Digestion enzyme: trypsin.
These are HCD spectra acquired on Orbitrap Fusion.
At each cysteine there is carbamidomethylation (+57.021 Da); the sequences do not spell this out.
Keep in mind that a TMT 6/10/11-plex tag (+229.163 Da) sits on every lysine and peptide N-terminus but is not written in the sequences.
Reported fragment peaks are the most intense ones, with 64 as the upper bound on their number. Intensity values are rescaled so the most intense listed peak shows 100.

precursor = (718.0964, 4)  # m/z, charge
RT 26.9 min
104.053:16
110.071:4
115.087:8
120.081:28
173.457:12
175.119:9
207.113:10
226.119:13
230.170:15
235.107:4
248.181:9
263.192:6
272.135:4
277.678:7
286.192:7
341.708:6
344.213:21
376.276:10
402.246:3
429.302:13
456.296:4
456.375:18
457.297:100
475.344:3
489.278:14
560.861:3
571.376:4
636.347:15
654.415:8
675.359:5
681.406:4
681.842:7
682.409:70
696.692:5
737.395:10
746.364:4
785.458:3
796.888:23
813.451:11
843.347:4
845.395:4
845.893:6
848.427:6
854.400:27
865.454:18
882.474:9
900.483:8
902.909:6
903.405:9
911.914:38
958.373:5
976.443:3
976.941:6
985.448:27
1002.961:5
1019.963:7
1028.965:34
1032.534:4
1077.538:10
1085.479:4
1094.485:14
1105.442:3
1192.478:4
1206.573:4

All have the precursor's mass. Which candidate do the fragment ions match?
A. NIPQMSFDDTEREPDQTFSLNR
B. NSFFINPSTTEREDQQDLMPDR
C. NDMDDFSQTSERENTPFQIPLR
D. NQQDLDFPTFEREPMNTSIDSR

Answer: A
Totals of matched b and y ions: 22 for A, 3 for B, 2 for C and 2 for D.

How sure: secure, 99%
Assignments: b(2) 457.297, b(4) 682.409, y(15)++ 911.914, y(17)++ 1028.965, immonium F 120.081, y(14)++ 854.400, y(16)++ 985.448, y(13)++ 796.888, b(1) 344.213, y(7) 865.454, immonium M 104.053, cleaved tag 230.170, y(5) 636.347, y(4) 489.278, y(18)++ 1094.485, internal PQ 226.119, a(2) 429.302, b(5) 813.451, internal SF-CO 207.113, y(9) 1077.538, y(6) 737.395, y(15)-NH3++ 903.405, b(6)-H2O 882.474, y(1) 175.119, b(6) 900.483, a(4) 654.415, y(11)++ 681.842, y(17)-H2O++ 1019.963, y(15)-H2O++ 902.909, y(14)-NH3++ 845.893, y(7)-NH3 848.427, y(16)-NH3++ 976.941, b(15)++ 1002.961, internal SF 235.107, y(12)++ 746.364, y(18)-H2O++ 1085.479, y(14)-H2O++ 845.395, y(10) 1206.573, y(2)-NH3 272.135, y(3) 402.246, a(5) 785.458, y(16)-H2O++ 976.443